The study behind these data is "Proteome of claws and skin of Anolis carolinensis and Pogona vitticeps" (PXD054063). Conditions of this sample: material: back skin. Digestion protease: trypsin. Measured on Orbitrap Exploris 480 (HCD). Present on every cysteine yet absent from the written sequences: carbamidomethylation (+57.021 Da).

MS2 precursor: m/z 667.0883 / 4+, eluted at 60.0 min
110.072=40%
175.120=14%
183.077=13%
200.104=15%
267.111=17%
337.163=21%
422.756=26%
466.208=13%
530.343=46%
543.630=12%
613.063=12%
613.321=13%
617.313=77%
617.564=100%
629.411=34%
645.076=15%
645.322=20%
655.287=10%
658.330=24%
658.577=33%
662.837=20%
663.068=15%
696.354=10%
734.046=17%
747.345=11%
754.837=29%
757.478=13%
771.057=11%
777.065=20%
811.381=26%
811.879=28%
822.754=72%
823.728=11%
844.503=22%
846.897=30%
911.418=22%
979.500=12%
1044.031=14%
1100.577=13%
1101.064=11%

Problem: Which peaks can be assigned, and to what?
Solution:
175.120,y1
530.343,y4
629.411,y5
757.478,y6
844.503,y7
422.756,y7^2
543.630,y14^3
979.500,y17^2
1044.031,y18^2
696.354,y18^3
1100.577,y19^2
734.046,y19^3
777.065,y20^3
822.754,y21^3
617.313,y21^4
200.104,b2
337.163,b3
466.208,b4
754.837,b13^2
811.381,b14^2
846.897,b15^2
911.418,b16^2
183.077,b2-NH3
662.837,parent-NH3^4
267.111,int HE
110.072,immonium H
617.564,y21^4+i
811.879,b14^2+i

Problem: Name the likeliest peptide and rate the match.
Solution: AQHELEEAEERADIAESQVNKLR
Match confidence: 0.99